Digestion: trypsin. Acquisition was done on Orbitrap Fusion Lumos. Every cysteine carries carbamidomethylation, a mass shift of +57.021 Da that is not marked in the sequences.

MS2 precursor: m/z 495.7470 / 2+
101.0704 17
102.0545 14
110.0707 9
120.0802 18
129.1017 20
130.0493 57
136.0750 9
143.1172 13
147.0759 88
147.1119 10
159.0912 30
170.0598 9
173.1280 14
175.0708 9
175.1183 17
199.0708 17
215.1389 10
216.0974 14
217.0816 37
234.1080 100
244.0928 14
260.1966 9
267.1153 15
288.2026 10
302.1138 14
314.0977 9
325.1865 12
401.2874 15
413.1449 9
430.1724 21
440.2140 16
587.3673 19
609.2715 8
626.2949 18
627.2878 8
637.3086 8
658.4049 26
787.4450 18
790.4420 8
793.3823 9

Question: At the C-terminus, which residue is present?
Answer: Glutamine (Q)

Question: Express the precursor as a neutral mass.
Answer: The m/z less the proton mass (1.00728), all multiplied by 2, is 989.479 Da.

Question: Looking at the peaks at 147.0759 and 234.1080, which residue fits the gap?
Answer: The gap comes to 87.0321. The residue that fits is serine (S), residue mass 87.0320.

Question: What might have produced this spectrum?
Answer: WDQLTLSQ
Estimated confidence: very strong
Not ruled out: none

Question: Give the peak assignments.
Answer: Imm-Q (101.07), y(1)-NH3 (130.05), y(1) (147.08), Imm-W (159.09), internal LT (215.14), y(2)-H2O (216.10), y(2)-NH3 (217.08), y(2) (234.11), internal DQ (244.09), b(2) (302.11), b(3)-NH3 (413.14), b(3) (430.17), b(5)-H2O (626.29), b(5)-NH3 (627.29)